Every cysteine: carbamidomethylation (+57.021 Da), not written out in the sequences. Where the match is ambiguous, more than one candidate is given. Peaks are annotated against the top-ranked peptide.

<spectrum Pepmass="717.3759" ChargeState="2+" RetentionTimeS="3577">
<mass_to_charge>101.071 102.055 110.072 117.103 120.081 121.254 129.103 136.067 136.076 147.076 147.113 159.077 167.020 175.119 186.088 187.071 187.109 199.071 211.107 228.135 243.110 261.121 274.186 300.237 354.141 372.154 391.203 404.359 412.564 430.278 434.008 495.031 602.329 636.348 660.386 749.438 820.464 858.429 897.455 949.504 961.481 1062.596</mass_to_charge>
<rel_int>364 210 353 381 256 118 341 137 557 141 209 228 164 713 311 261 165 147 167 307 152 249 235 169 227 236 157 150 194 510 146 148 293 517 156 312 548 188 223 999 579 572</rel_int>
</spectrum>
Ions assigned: 175.119 [y(1)] | 274.186 [y(2)] | 636.348 [y(5)] | 749.438 [y(6)] | 820.464 [y(7)] | 949.504 [y(8)] | 1062.596 [y(9)] | 187.071 [b(2)] | 372.154 [b(4)] | 961.481 [b(9)] | 354.141 [b(4)-H2O] | 159.077 [a(2)] | 186.088 [internal GQ] | 228.135 [internal QV] | 101.071 [Q immonium] | 102.055 [E immonium] | 136.076 [Y immonium]
Assignment: ADGQIEALYAQVR (99%)
PTMs: none
Matched intensity: 57%
Stretches of unproven order: A1-D2, G3-Q4, A10-Q11

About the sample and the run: Proteolysis was carried out with trypsin. Instrument: Q Exactive (fragmentation by HCD).